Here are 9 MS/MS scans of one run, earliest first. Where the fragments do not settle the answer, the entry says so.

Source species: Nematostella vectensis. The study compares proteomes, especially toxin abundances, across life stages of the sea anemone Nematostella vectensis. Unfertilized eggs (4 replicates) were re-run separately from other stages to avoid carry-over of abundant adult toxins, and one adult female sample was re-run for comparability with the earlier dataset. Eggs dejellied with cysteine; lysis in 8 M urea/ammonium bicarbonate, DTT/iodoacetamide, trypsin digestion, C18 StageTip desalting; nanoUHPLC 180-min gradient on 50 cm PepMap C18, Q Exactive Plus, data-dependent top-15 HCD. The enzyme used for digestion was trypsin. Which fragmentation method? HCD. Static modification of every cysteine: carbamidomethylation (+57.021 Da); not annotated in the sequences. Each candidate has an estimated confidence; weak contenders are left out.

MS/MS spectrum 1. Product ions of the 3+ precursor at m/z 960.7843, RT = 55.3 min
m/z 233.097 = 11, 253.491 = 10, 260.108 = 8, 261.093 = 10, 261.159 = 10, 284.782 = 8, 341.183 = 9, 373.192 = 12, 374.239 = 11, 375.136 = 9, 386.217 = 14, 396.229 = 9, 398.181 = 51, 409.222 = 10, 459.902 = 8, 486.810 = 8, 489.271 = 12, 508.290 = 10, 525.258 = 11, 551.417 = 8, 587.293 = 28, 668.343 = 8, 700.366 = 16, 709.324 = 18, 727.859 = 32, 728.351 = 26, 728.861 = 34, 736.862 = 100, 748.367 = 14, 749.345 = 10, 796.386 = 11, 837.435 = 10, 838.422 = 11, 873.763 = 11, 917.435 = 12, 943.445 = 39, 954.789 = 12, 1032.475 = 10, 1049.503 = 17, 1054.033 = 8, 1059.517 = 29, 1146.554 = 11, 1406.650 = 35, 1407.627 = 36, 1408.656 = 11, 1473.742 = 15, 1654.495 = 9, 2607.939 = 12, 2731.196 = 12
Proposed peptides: {"EMSPVNDFKDKDPPTQPDKPVDAGNH via the M+2 peak": "60%", "something unlisted": "40%"}
Peak assignments: 233.097 (a2), 261.093 (b2), 341.183 (internal-KDP), 398.181 (y4), 525.258 (y10^2), 709.324 (y7), 727.859 (y14-H2O^2), 728.351 (y14-NH3^2), 736.862 (y14^2), 837.435 (y8), 1032.475 (y10-NH3), 1049.503 (y10), 1406.650 (b12)

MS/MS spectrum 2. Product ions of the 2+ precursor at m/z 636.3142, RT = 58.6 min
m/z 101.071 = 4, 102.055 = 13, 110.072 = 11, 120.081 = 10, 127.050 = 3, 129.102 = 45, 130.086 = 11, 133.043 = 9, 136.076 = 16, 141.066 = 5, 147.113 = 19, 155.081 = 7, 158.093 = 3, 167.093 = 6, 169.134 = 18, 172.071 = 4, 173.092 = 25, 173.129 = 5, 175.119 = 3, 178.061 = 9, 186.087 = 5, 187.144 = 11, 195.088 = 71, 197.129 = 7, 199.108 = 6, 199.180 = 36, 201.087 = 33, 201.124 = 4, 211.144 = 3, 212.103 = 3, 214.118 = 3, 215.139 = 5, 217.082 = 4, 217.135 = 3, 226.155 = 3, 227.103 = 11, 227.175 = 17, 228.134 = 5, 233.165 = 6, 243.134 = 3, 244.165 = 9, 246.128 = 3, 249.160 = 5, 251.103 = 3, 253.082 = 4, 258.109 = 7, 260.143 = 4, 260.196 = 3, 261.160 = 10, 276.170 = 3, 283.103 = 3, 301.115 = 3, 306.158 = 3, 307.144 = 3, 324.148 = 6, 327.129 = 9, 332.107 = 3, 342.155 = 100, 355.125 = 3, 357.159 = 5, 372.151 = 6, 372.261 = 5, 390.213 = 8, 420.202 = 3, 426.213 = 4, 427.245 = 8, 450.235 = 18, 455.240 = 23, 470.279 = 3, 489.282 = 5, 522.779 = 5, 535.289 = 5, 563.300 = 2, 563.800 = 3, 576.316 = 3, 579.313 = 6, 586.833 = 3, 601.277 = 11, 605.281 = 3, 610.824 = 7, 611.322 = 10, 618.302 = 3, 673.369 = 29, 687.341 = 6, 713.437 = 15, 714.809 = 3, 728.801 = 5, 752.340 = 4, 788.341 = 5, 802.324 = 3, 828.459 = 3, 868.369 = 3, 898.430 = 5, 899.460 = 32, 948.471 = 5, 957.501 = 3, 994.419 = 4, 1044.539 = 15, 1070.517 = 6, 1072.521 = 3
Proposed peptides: {"AEGNPEPSVGWK via the M+1 peak": "90%"}
PTMs: none
Cleavages seen: 8 of 11
Peak assignments: 102.055 (imm(E)), 129.102 (y1-H2O), 130.086 (y1-NH3), 147.113 (y1), 173.092 (a2), 201.087 (b2), 258.109 (b3), 283.103 (internal-EGN-H2O), 301.115 (internal-EGN), 355.125 (b4-NH3), 372.151 (b4), 390.213 (y3), 450.235 (y8^2), 489.282 (y4), 576.316 (y5), 673.369 (y6), 899.460 (y8), 1070.517 (y10)

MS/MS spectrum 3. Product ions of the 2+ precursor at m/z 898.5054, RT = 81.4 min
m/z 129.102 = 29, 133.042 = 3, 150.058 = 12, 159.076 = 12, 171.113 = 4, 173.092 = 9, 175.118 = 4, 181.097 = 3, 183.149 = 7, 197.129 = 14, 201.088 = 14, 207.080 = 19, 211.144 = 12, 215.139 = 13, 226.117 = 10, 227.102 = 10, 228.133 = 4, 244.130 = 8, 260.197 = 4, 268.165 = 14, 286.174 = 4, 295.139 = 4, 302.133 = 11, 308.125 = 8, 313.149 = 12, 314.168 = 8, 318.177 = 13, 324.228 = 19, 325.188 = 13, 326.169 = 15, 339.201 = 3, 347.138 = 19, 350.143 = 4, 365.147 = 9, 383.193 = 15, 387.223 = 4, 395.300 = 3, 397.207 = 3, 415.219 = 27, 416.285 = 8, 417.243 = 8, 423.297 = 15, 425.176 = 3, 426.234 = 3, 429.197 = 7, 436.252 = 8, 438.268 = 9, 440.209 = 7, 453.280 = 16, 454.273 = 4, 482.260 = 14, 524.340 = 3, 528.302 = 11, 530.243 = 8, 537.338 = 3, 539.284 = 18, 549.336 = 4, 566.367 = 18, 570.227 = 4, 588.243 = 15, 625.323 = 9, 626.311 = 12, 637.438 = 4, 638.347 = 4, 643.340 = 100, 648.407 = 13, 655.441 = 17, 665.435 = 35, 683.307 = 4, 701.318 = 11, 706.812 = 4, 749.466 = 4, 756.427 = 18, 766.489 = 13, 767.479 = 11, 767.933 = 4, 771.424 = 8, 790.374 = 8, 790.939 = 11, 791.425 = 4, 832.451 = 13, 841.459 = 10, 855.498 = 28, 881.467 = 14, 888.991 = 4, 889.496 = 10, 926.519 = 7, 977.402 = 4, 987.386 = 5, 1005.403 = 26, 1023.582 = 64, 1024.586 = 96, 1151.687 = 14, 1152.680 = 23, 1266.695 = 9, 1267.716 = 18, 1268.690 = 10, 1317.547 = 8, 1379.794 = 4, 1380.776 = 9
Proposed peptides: {"LTAELDKPPRPLTTEL via the M+2 peak": "90%"}
PTMs: none
Cleavages seen: 7 of 15
Peak assignments: 197.129 (b2-H2O), 215.139 (b2), 268.165 (b3-H2O), 286.174 (b3), 302.133 (internal-TAE), 387.223 (a4), 397.207 (b4-H2O), 415.219 (b4), 426.234 (b8-NH3^2), 429.197 (internal-AELD), 528.302 (b5), 625.323 (b6-H2O), 643.340 (b6), 771.424 (b7), 832.451 (y15-NH3^2), 888.991 (p-NH3^2), 889.496 (p-NH3^2 M+1), 926.519 (y8), 1023.582 (y9), 1024.586 (y9 M+1), 1151.687 (y10), 1152.680 (y10 M+1), 1266.695 (y11), 1379.794 (y12)

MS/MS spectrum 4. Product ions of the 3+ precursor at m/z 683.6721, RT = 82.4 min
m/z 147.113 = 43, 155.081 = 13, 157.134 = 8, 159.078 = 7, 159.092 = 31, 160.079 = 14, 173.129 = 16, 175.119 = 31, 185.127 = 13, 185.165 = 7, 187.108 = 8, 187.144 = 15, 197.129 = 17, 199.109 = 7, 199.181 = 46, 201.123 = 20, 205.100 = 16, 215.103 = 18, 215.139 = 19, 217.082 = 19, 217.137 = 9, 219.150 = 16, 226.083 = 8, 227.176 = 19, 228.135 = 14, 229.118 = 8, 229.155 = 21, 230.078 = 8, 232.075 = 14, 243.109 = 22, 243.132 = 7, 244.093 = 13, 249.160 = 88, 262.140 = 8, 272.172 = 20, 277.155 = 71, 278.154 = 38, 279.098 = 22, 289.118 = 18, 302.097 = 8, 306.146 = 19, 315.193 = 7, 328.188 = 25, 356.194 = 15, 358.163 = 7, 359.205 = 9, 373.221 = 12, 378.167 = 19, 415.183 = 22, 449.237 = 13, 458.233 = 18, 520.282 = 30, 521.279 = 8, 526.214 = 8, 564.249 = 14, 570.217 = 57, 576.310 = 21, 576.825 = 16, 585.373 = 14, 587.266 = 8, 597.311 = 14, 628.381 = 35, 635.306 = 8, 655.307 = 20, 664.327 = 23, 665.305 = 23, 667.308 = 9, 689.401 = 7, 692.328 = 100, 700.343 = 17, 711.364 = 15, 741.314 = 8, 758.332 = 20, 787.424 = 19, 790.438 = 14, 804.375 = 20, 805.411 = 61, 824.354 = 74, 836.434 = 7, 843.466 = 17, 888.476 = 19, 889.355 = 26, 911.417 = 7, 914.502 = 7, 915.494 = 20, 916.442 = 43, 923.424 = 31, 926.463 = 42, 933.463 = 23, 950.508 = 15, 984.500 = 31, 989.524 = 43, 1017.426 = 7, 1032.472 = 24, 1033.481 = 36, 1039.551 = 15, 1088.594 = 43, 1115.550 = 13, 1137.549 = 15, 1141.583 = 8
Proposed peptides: {"IIKPSDTDGGMQLGDEIMK via the M+1 peak": "99%"}
PTMs: none
Cleavages seen: 9 of 18
Peak assignments: 147.113 (y1), 199.181 (a2), 227.176 (b2), 230.078 (internal-DGG), 278.154 (y2), 302.097 (internal-GDE), 358.163 (internal-DEI), 415.183 (internal-LGDE), 458.233 (y8-H2O^2), 520.282 (y4), 635.306 (y5), 692.328 (y6), 805.411 (y7), 911.417 (y17^2), 916.442 (y8-NH3), 933.463 (y8), 984.500 (b10), 1115.550 (b11)

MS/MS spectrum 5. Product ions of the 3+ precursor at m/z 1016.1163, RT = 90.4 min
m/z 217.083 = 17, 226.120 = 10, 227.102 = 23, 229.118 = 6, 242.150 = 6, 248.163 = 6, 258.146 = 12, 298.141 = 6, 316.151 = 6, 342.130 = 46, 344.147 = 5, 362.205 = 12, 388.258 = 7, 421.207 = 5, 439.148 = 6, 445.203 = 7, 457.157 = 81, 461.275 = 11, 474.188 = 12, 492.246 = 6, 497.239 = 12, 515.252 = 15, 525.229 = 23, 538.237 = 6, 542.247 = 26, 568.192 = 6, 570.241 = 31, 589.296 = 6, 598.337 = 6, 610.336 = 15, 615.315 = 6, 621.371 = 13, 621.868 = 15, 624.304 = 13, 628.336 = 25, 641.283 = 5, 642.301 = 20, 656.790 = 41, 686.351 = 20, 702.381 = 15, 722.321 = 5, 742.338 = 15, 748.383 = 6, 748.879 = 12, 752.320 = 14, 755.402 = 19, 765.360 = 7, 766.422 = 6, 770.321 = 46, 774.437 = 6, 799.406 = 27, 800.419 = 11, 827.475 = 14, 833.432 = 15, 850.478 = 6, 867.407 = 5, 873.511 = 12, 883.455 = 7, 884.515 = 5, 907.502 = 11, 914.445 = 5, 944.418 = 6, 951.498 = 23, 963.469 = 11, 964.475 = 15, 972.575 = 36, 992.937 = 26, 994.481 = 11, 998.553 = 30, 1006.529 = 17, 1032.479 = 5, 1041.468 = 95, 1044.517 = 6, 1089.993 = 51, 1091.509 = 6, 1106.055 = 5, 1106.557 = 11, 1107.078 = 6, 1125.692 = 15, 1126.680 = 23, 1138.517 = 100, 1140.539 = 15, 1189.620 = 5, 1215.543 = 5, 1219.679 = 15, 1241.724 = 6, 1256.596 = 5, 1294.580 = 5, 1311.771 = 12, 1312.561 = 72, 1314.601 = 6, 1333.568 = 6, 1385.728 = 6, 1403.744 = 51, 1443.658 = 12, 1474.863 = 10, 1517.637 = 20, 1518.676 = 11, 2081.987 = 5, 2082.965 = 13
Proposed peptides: {"AEPEDDLPPPPPEAFMPGDEDGGSHVQSK via the M+1 peak": "99%"}
PTMs: none
Cleavages seen: 14 of 28
Peak assignments: 298.141 (b3), 342.130 (internal-PED), 344.147 (internal-DDL), 362.205 (y3), 421.207 (internal-PPPE), 457.157 (internal-PEDD), 461.275 (y4), 492.246 (internal-PPPEA), 570.241 (internal-PEDDL), 589.296 (internal-PPPPEA), 598.337 (y5), 615.315 (internal-PPPPPE), 656.790 (y13^2), 722.321 (y14^2), 752.320 (b7-H2O), 770.321 (b7), 799.406 (y8), 914.445 (y9), 944.418 (y18^2), 992.937 (y19^2), 1032.479 (y20-H2O^2), 1041.468 (y20^2), 1089.993 (y21^2), 1138.517 (y22^2), 1140.539 (b11-H2O), 1215.543 (y12), 1294.580 (y13-H2O), 1312.561 (y13), 1333.568 (b26-H2O^2)

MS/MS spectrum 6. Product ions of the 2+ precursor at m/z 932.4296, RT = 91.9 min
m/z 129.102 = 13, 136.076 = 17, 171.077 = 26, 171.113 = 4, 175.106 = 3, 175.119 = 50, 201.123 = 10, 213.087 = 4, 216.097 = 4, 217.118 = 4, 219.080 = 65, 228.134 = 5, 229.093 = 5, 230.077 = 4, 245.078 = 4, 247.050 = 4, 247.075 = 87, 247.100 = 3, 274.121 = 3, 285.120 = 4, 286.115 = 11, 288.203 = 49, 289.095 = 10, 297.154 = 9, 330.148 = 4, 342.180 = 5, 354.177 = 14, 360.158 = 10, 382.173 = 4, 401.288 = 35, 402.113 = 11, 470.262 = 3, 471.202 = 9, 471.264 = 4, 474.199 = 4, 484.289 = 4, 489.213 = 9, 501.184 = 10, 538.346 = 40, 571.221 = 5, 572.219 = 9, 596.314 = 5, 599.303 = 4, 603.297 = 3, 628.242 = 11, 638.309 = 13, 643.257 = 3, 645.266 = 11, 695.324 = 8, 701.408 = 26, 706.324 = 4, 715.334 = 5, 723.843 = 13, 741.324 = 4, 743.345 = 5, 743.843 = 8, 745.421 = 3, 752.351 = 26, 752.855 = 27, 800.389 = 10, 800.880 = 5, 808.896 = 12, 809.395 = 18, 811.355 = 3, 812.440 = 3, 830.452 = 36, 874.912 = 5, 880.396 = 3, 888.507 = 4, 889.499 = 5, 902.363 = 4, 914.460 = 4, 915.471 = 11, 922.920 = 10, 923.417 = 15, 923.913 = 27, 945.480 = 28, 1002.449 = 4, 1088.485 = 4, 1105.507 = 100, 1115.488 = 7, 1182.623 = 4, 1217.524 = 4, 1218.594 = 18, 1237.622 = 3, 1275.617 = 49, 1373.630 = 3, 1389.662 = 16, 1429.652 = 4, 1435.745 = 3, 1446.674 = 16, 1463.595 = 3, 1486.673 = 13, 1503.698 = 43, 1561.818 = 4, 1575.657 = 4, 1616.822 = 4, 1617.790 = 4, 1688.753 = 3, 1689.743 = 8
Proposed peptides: {"DMLGGNGICDEYHIIR via the M+1 peak": "99%"}
PTMs: only the fixed ones
Cleavages seen: 14 of 15
Peak assignments: 136.076 (imm(Y)), 171.113 (internal-LG), 175.119 (y1), 219.080 (a2), 228.134 (internal-LGG), 229.093 (internal-GGN), 245.078 (internal-DE), 247.075 (b2), 274.121 (internal-IC), 286.115 (internal-GGNG), 288.203 (y2), 360.158 (b3), 401.288 (y3), 474.199 (b5), 538.346 (y4), 571.221 (b6-NH3), 628.242 (b7-NH3), 638.309 (y10^2), 645.266 (b7), 701.408 (y5), 715.334 (y12-NH3^2), 723.843 (y12^2), 741.324 (b8-NH3), 743.345 (y13-H2O^2), 743.843 (y13-NH3^2), 752.351 (y13^2), 752.855 (y13^2 M+1), 800.389 (y14-NH3^2), 808.896 (y14^2), 809.395 (y14^2 M+1), 812.440 (y6-H2O), 830.452 (y6), 922.920 (p-H2O^2), 923.417 (p-NH3^2), 923.913 (p-NH3^2 M+1), 945.480 (y7), 1088.485 (y8-NH3), 1105.507 (y8), 1218.594 (y9), 1275.617 (y10), 1389.662 (y11), 1429.652 (y12-NH3), 1446.674 (y12), 1486.673 (y13-NH3), 1503.698 (y13), 1575.657 (b14), 1688.753 (b15), 1689.743 (b15 M+1)

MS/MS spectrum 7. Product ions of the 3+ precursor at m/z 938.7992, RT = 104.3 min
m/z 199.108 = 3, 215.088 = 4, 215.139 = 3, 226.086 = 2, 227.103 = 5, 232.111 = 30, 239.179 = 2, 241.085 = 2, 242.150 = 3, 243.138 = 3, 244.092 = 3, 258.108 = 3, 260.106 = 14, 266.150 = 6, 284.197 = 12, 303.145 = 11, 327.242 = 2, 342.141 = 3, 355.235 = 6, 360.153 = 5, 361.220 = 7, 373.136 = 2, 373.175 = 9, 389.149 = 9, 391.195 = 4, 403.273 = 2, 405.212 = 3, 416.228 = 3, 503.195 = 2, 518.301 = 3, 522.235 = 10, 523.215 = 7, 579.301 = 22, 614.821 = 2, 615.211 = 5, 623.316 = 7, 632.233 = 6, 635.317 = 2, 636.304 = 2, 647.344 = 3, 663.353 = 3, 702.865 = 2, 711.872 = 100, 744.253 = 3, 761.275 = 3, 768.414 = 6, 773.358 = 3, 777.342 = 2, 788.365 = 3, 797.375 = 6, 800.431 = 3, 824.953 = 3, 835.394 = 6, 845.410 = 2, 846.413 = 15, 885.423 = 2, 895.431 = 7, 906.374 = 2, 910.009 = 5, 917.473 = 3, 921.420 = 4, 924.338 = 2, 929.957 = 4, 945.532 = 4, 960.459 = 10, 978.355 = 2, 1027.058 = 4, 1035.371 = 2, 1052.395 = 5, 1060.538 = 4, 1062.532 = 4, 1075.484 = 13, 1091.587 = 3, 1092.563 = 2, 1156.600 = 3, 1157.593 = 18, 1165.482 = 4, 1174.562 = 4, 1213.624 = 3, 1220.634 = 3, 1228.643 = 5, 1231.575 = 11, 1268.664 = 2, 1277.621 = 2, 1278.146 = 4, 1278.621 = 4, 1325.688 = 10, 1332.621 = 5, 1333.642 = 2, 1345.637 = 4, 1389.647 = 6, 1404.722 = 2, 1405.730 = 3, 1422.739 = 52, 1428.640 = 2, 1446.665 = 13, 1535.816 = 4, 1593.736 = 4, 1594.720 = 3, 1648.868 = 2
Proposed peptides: {"CVENEEYAGIIIPPAPPKPDFDVSR via the M+1 peak": "99%"}
PTMs: only the fixed ones
Cleavages seen: 18 of 24
Peak assignments: 232.111 (a2), 242.150 (internal-AGI), 244.092 (internal-EN), 260.106 (b2), 266.150 (internal-PPA), 284.197 (internal-GII), 355.235 (internal-AGII), 360.153 (internal-PDF), 361.220 (y3), 373.136 (internal-ENE), 389.149 (b3), 405.212 (internal-YAGI), 503.195 (b4), 579.301 (y10^2), 614.821 (y11^2), 615.211 (b5-NH3), 623.316 (y5), 632.233 (b5), 663.353 (y12^2), 702.865 (y13-H2O^2), 711.872 (y13^2), 744.253 (b6-NH3), 761.275 (b6), 768.414 (y14^2), 824.953 (y15^2), 835.394 (y7), 910.009 (y17^2), 924.338 (b7), 945.532 (y18^2), 978.355 (b8-NH3), 1027.058 (y19^2), 1035.371 (b9-NH3), 1052.395 (b9), 1060.538 (y9), 1091.587 (y20^2), 1157.593 (y10), 1165.482 (b10), 1228.643 (y11), 1325.688 (y12), 1404.722 (y13-H2O), 1405.730 (y13-H2O M+1), 1422.739 (y13), 1535.816 (y14)

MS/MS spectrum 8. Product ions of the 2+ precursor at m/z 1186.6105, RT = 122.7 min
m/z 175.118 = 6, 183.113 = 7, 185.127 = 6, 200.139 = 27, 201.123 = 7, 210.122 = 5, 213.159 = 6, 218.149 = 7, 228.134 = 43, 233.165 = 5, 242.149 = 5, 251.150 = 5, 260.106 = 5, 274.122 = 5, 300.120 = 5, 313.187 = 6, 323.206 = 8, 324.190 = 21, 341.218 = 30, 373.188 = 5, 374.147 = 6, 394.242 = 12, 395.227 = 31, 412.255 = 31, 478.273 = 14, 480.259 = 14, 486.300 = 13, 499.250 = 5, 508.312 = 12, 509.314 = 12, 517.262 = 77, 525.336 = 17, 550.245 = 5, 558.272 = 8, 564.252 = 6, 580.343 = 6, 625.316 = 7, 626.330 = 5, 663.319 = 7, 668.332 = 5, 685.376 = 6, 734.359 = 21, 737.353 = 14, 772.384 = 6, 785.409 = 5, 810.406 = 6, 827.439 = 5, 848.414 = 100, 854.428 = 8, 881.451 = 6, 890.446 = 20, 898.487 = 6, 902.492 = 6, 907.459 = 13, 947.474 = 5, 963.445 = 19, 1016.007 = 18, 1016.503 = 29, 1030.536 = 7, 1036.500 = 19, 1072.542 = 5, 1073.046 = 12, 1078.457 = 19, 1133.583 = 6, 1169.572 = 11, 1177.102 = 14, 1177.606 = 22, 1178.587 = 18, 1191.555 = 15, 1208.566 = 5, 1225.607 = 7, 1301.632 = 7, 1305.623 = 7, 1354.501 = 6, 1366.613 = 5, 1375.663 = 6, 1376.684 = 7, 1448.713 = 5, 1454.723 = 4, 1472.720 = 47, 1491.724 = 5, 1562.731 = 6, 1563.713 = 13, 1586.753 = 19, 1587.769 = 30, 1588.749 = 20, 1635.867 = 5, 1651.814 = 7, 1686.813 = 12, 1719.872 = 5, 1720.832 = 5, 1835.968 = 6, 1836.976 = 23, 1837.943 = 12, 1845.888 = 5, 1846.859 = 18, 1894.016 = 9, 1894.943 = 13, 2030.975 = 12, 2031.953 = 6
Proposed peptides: {"QVLALCVNPALLDDPSFPSDAK via the M+2 peak": "60%", "QVLALCVN[+0.9840]PALLDDPSFPSDAK via the M+1 peak": "40%"}
Peak assignments for the first candidate: 185.127 (internal-LA), 200.139 (a2), 201.123 (y2-NH3), 210.122 (b2-H2O), 213.159 (internal-VL), 218.149 (y2), 228.134 (b2), 260.106 (internal-CV), 274.122 (internal-LC), 300.120 (internal-DPS), 323.206 (b3-H2O), 324.190 (b3-NH3), 341.218 (b3), 373.188 (internal-LCV), 374.147 (internal-CVN), 394.242 (b4-H2O), 395.227 (b4-NH3), 412.255 (b4), 499.250 (y5-H2O), 508.312 (b5-NH3), 509.314 (b5-NH3 M+1), 517.262 (y5), 525.336 (b5), 625.316 (internal-PALLDD), 668.332 (b6-NH3), 685.376 (b6), 848.414 (y8), 881.451 (b8-NH3), 898.487 (b8), 963.445 (y9), 1078.457 (y10), 1177.102 (p-NH3^2), 1177.606 (p-NH3^2 M+1), 1191.555 (y11), 1375.663 (y13), 1454.723 (y14-H2O), 1472.720 (y14), 1586.753 (y15), 1587.769 (y15 M+1), 1835.968 (b17-H2O), 1836.976 (b17-H2O M+1), 1845.888 (y17)

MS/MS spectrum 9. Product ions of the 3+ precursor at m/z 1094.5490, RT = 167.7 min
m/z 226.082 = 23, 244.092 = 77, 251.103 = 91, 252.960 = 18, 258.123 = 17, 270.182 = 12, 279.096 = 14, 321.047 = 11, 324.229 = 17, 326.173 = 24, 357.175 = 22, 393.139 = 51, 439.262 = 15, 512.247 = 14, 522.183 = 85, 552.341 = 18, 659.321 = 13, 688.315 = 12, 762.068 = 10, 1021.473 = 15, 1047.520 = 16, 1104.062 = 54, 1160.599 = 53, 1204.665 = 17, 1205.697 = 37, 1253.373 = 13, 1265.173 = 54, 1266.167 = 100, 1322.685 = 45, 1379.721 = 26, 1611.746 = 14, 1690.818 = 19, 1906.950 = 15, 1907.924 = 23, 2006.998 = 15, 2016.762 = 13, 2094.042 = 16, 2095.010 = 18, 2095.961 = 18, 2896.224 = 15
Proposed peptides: {"DYNEIDPIILSVSEEEEVSIKEVAEMVAK via the M+3 peak": "90%"}
PTMs: none
Cleavages seen: 7 of 28
Peak assignments: 251.103 (a2), 279.096 (b2), 324.229 (internal-PII), 326.173 (internal-IDP), 357.175 (internal-NEI), 393.139 (b3), 522.183 (b4), 1204.665 (y11), 1265.173 (y23^2), 1322.685 (y24^2), 1906.950 (y17)